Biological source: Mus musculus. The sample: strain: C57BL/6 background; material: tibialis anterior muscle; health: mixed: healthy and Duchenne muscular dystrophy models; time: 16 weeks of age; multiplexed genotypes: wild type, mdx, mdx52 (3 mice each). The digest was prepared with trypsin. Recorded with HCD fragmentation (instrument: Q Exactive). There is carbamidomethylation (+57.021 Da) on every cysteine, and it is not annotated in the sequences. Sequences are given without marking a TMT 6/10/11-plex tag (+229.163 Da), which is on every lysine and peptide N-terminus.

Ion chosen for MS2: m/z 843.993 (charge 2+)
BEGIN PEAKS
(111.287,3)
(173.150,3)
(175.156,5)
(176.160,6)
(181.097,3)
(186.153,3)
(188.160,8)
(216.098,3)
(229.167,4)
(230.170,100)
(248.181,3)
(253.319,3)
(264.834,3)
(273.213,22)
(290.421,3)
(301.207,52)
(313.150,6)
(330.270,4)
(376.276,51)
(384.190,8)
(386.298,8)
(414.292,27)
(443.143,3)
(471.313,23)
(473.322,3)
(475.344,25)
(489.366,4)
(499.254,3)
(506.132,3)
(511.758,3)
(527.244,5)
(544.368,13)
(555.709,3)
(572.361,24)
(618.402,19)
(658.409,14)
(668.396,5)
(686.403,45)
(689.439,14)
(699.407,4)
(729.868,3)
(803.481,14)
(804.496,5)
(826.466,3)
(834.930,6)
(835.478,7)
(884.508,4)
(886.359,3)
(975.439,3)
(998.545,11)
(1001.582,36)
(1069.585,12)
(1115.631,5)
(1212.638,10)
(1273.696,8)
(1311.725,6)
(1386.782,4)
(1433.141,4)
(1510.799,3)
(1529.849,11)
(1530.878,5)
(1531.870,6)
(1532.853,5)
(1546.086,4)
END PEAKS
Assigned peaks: y1 +K = 376.276, y2 +V = 475.344, y3 +E(me) = 618.402, y4 +A = 689.439, y5 +N = 803.481, y7 +PT = 1001.582, y8 +N = 1115.631, y10 +GT = 1273.696, y11 +L = 1386.782, b1 +A = 301.207, b2 +L = 414.292, b3 +G = 471.313, b4 +T = 572.361, b5 +N = 686.403, b7 +PT = 884.508, b8 +N = 998.545, b9 +A = 1069.585, b10 +E(me) = 1212.638, b5-H2O = 668.396, a1 = 273.213, a2 = 386.298, a4 = 544.368, a5 = 658.409, precursor-NH3²⁺ = 835.478, internal TN = 216.098, internal TNP = 313.150, internal PTNA = 384.190, internal PTNAE(me) = 527.244, whole tag = 230.170, y5+i = 804.496
Candidates:
* ALGTNPTNAE(me)VK: 90%
Formula: C68[13C]8H129N17[15N]2O23 | Calculated monoisotopic mass: 1685.9718 Da | Share of listed intensity explained: 81% | Bond coverage: 10 of 11 | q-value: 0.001 | From protein: Myosin light chain 1/3, skeletal muscle isoform (Myl1, P05977) | Protein's organism: Mus musculus | Precursor neutral mass: 1685.971 Da | Order taken from the database: P6-T7